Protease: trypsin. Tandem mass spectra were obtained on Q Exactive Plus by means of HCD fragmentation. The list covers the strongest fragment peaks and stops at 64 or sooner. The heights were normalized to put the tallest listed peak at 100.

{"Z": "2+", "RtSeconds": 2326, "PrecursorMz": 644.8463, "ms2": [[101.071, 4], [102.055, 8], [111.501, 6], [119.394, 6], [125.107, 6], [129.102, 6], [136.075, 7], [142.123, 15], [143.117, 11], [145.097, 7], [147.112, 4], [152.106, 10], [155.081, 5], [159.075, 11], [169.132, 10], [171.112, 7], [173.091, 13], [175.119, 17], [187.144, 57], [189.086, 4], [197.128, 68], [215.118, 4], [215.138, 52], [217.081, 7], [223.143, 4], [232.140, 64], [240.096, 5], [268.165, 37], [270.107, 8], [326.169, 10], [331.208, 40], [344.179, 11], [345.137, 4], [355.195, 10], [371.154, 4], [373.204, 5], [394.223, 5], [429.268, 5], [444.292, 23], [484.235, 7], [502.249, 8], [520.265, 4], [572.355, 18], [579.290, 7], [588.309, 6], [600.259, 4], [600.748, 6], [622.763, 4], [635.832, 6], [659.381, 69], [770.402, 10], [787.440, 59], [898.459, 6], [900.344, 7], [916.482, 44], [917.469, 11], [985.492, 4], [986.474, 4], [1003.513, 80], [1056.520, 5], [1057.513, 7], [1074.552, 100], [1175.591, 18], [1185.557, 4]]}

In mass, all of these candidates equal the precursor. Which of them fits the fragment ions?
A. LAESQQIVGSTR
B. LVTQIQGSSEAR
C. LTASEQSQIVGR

(C)

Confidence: very high
Identified fragments: 101.071 [immonium Q]; 102.055 [immonium E]; 145.097 [int(TA-CO)]; 155.081 [int(TA-H2O)]; 159.075 [int(AS)]; 173.091 [int(TA)]; 175.119 [y1+]; 187.144 [a2+]; 189.086 [int(SE-CO)]; 197.128 [b2-H2O+]; 215.138 [b2+]; 217.081 [int(SE)]; 232.140 [y2+]; 268.165 [b3-H2O+]; 331.208 [y3+]; 345.137 [int(SEQ)]; 355.195 [b4-H2O+]; 373.204 [b4+]; 394.223 [y7++]; 444.292 [y4+]; 484.235 [b5-H2O+]; 502.249 [b5+]; 572.355 [y5+]; 659.381 [y6+]; 787.440 [y7+]; 916.482 [y8+]; 1003.513 [y9+]; 1074.552 [y10+]; 1175.591 [y11+]